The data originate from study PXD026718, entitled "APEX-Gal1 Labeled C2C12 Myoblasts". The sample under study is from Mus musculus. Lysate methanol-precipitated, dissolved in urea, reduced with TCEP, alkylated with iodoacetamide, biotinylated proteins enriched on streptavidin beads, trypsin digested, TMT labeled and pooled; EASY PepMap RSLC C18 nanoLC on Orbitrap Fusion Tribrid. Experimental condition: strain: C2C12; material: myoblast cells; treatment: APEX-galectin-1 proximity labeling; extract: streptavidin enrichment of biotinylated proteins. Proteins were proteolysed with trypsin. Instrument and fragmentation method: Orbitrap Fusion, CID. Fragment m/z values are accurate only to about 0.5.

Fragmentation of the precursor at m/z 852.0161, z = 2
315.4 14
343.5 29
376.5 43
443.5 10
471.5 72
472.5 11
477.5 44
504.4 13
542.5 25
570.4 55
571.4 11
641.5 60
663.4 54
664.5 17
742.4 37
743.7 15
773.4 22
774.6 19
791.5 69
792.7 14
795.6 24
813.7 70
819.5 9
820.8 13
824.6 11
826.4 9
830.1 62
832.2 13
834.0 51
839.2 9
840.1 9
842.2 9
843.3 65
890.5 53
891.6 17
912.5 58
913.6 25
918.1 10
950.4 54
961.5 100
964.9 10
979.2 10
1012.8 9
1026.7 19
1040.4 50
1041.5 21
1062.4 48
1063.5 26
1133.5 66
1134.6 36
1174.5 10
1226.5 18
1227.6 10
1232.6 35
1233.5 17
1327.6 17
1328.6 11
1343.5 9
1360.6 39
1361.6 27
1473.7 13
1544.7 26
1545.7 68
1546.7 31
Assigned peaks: y1 = 376.5, y2 = 477.5, y3 = 663.4, y4 = 791.5, y5 = 890.5, y6 = 961.5, y7 = 1062.4, y8 = 1133.5, y9 = 1232.6, y10 = 1360.6, b1 = 343.5, b2 = 471.5, b3 = 570.4, b4 = 641.5, b5 = 742.4, b6 = 813.7, b7 = 912.5, b8 = 1040.4, b9 = 1226.5, b10 = 1327.6, y4-18 = 773.4, b6-18 = 795.6, a1 = 315.4, a3 = 542.5, p-18^2 = 843.3, b2 isotope = 472.5, b3 isotope = 571.4, y3 isotope = 664.5, y5 isotope = 891.6, b7 isotope = 913.6, b8 isotope = 1041.5, y7 isotope = 1063.5, y8 isotope = 1134.6, b9 isotope = 1227.6, y9 isotope = 1233.5, b10 isotope = 1328.6, y10 isotope = 1361.6
Top candidate: (tmt)-LQVATAVQWTK(tmt)
Confidence: almost certain, 99%
Molecular formula: C73[13C]8H133N17[15N]2O20 | Precursor error: -0.4 ppm | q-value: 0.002 | Protein: Integrin alpha-5 (Itga5, P11688) | Protein positions: 984-994 | Species: Mus musculus